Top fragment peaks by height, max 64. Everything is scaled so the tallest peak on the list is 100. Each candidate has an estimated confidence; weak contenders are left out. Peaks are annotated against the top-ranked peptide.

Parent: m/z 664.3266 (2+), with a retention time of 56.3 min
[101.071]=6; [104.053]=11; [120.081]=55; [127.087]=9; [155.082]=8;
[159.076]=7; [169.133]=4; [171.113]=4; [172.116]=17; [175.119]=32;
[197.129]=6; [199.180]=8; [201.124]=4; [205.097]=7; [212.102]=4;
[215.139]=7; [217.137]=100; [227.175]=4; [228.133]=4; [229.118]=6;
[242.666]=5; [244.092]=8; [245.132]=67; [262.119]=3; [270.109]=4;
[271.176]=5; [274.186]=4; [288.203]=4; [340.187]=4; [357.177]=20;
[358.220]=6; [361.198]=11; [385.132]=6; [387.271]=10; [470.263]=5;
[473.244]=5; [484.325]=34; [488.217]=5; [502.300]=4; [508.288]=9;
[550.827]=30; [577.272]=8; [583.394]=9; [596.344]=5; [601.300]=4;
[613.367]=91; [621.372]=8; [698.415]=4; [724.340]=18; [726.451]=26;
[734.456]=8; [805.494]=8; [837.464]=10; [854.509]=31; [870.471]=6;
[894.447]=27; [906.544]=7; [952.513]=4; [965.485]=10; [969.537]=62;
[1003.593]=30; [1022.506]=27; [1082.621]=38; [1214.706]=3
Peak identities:
immonium F 120.081
b2 159.076
y1 175.119
y2 361.198
y4 577.272
y5 724.340
y7 894.447
y8 965.485
y9 1022.506
Candidate sequences:
- TGFGAGLFSEWR (0.99)
Monoisotopic mass: 1326.6357 Da | Matched intensity: 20% | Bonds covered: 8 of 11 | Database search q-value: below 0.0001 | From protein: 3-isopropylmalate dehydratase small subunit (leuD, Q0RDK8) | Residues: 36-47 | Taxon: Frankia alni | Measured neutral mass: 1326.639 Da | Order not shown by the fragments: T1-G2, G6-L7, S9-E10
Looks chimeric with: MLIDQLPEIVR (2+), giving b2 245.132, y2 274.186, y3 387.271, b4 473.244, b5 601.300, y5 613.367, y6 726.451, y7 854.509, y8 969.537, y9 1082.621

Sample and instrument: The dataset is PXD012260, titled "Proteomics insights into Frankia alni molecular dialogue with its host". Taxonomy: Frankia alni ACN14a. Recorded for this sample: strain: ACN14a. The digesting enzyme was trypsin. Data acquired on Q Exactive.